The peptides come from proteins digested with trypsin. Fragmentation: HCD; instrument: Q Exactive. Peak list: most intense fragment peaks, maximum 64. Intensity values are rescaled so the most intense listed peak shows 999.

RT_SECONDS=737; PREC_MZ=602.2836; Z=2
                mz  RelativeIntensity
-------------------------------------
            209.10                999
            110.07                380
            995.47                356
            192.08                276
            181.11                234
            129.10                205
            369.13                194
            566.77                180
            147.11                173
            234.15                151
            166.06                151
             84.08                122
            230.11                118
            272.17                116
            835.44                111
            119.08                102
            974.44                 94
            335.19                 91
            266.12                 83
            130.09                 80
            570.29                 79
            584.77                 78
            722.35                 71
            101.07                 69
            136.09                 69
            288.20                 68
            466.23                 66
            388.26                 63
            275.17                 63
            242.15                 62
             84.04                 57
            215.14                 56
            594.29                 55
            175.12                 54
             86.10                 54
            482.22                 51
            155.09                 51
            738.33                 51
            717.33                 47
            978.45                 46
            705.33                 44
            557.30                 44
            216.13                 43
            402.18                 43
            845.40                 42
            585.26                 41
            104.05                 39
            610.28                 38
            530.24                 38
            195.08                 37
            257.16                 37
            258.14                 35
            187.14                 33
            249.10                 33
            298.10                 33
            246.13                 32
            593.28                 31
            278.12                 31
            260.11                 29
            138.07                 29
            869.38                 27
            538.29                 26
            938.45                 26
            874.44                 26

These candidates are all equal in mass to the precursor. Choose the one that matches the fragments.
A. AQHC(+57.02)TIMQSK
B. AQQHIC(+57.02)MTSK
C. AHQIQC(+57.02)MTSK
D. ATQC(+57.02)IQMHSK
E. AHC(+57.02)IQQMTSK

(E)
How many b and y ions match? 3 for A, 7 for B, 9 for C, 3 for D and 15 for E.

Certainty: confident
Assignments: 84.04 imm Q-NH3, 84.08 imm K-NH3, 86.10 imm L/I, 101.07 imm Q, 104.05 imm M, 110.07 imm H, 129.10 y1-H2O, 130.09 y1-NH3, 147.11 y1, 181.11 a2, 209.10 b2, 216.13 y2-H2O, 234.15 y2, 242.15 int IQ, 298.10 int HC(+57.02), 335.19 y3, 369.13 b3, 402.18 int C(+57.02)IQ, 466.23 y4, 482.22 b4, 530.24 int C(+57.02)IQQ, 566.77 y9^2, 593.28 parent-H2O^2, 594.29 y5, 610.28 b5, 705.33 y6-NH3, 722.35 y6, 738.33 b6, 835.44 y7, 869.38 b7, 978.45 y8-NH3, 995.47 y8